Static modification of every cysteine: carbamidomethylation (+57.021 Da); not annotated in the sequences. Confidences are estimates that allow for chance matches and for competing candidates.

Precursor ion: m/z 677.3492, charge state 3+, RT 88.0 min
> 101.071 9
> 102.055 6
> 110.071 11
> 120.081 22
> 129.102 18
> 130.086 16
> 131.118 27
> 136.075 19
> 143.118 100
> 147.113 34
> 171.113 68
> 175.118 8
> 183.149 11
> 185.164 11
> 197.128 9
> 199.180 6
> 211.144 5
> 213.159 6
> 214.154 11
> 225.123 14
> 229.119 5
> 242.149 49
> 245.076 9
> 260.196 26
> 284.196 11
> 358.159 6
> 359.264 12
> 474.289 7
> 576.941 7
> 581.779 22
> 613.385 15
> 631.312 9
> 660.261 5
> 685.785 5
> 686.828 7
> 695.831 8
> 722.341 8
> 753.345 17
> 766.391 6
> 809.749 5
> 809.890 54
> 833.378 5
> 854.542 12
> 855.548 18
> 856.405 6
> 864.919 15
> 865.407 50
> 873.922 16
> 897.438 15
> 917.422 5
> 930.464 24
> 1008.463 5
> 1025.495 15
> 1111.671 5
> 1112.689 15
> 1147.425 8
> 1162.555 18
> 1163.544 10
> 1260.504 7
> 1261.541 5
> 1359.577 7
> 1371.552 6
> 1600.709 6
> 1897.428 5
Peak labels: y1 at 147.113, y2 at 260.196, y3 at 359.264, y4 at 474.289, y6 at 766.391, y7 at 897.438, y8 at 1025.495, y9 at 1162.555, y9(2+) at 581.779, y10(2+) at 631.312, y11(2+) at 695.831, y12(2+) at 753.345, y13(2+) at 809.890, y14(2+) at 873.922, y15(2+) at 930.464, b2 at 171.113, b3 at 284.196, y1-H2O at 129.102, y1-NH3 at 130.086, y8-NH3 at 1008.463, y11-H2O(2+) at 686.828, y14-H2O(2+) at 864.919, y14-NH3(2+) at 865.407, a2 at 143.118, internal VI-CO at 185.164, internal VI at 213.159, internal IQ-CO at 214.154, internal LD at 229.119, internal IQ at 242.149, internal DE at 245.076, internal LDE at 358.159, immonium Q at 101.071, immonium E at 102.055, immonium H at 110.071, immonium Y at 136.075
Peptide call: AVIQLDEVHQMYEDVLK, probability 0.99
PTMs: none
Calculated monoisotopic mass: 2029.0190 Da
Precursor mass error: +3.3 ppm
Bond coverage: 14 of 16
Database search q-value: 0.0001
Protein: Uncharacterized protein (AXG93_1335s1320, A0A176W693)
Position in protein: 82-98
Observed mass: 2029.026 Da
Residues the ladder does not order: A1-V2, Y12-E13

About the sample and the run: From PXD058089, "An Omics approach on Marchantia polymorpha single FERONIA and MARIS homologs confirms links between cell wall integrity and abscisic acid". Sample species: Marchantia polymorpha. Experimental condition: run type: fraction series; material: thallus with rhizoids; pooled conditions: Tak-1, Tak-2, Mpfer-1, Mpmri-1; extract: strong cation exchange fractionation; fraction: SCX fraction 7. Digested with trypsin. Run on Q Exactive Plus, fragmented with HCD.